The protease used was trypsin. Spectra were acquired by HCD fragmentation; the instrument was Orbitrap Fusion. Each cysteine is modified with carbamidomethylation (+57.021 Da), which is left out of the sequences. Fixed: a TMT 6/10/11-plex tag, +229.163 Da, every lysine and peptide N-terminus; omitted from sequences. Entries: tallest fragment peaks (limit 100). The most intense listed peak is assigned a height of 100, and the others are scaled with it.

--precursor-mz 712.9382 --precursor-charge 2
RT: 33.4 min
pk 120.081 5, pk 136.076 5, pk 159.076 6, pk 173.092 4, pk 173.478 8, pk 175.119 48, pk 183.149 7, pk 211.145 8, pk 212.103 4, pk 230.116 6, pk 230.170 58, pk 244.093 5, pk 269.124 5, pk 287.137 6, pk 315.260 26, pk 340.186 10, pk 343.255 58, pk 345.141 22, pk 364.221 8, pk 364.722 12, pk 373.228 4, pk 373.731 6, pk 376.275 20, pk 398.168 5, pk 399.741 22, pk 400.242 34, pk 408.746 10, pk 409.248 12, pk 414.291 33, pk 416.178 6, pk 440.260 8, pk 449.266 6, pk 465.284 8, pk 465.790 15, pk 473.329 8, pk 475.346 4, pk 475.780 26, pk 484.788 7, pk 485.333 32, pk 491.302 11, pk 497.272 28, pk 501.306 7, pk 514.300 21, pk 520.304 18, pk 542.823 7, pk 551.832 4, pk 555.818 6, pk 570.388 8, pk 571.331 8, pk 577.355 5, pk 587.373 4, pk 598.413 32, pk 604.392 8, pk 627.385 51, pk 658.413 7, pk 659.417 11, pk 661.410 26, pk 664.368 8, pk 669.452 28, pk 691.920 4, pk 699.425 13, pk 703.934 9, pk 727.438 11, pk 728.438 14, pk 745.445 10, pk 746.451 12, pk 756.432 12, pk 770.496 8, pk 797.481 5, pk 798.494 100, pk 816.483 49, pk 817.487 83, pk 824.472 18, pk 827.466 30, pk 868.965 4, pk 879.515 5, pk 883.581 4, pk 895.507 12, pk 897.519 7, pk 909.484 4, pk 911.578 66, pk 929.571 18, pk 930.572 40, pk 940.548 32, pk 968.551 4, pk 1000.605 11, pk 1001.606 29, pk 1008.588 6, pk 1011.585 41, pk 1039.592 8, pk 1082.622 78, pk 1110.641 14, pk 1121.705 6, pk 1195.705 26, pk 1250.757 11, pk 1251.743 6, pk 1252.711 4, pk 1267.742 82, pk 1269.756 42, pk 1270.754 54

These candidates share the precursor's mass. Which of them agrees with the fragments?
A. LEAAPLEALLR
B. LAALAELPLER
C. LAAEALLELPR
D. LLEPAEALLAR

B. Matched b and y ion counts: 4 for A, 17 for B, 12 for C and 4 for D.

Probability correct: 0.99
Peak assignments:
798.49 → b6
1082.62 → y10
911.58 → b7
230.17 → intact tag
343.26 → b1
627.39 → y5
175.12 → y1
1011.59 → y9
414.29 → b2
485.33 → b3
598.41 → b4
940.55 → y8
827.47 → y7
669.45 → b5
497.27 → y4-NH3
315.26 → a1
514.30 → y4
756.43 → y6
1250.76 → b10
340.19 → int(ELP)
703.93 → precursor-H2O++
770.50 → a6
211.15 → int(LP)
183.15 → int(LP-CO)
1121.71 → b9
287.14 → y2-NH3
883.58 → a7